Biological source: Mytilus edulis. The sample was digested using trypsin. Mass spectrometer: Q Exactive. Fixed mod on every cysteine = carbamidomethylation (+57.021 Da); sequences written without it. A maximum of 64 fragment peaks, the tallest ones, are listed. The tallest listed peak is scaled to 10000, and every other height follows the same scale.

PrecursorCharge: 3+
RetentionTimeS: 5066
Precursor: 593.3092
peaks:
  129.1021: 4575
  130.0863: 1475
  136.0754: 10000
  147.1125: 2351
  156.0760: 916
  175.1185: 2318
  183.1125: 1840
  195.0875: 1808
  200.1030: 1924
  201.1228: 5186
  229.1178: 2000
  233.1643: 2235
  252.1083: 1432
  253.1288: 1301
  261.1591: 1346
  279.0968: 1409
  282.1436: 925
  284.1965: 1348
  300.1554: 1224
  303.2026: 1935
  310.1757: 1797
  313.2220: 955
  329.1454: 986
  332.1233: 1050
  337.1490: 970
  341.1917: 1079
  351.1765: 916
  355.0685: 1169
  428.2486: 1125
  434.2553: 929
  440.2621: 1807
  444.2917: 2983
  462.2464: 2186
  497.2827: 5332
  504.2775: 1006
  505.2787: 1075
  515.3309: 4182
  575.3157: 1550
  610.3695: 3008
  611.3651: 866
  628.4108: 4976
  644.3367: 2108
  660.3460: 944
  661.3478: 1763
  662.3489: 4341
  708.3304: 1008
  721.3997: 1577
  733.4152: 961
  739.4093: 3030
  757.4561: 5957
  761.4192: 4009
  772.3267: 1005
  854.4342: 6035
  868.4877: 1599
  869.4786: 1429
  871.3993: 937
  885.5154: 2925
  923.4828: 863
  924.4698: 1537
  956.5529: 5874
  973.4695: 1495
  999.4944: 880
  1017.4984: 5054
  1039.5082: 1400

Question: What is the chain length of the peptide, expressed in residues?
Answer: Peptide length = 16 residues.

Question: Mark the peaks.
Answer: 147.1125 is y_1 +K, 303.2026 is y_3 +GV, 440.2621 is y_4 +H, 497.2827 is y_5 +G, 610.3695 is y_6 +I, 739.4093 is y_7 +E, 854.4342 is y_8 +D, 1017.4984 is y_9 +Y, 313.2220 is b_3 +KAI, 428.2486 is b_4 +D, 575.3157 is b_5 +F, 662.3489 is b_6 +S, 761.4192 is b_7 +V, 1039.5082 is b_9 +YD, 129.1021 is y_1-H2O, 130.0863 is y_1-NH3, 721.3997 is y_7-H2O, 999.4944 is y_9-H2O, 183.1125 is b_2-NH3, 644.3367 is b_6-H2O, 195.0875 is int GH, 252.1083 is int GHG, 279.0968 is int YD, 351.1765 is int GHGV, 136.0754 is Imm-Y

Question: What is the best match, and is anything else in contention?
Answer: KAIDFSVYDEIGHGVK
Posterior probability: 99%
Likely also present: EVAQELAGVIR, charge 2, m/z 592.84; its peaks: 175.1185 is y_1, 229.1178 is b_2, 300.1554 is b_3, 444.2917 is y_4, 515.3309 is y_5, 628.4108 is y_6, 757.4561 is y_7, 885.5154 is y_8, 956.5529 is y_9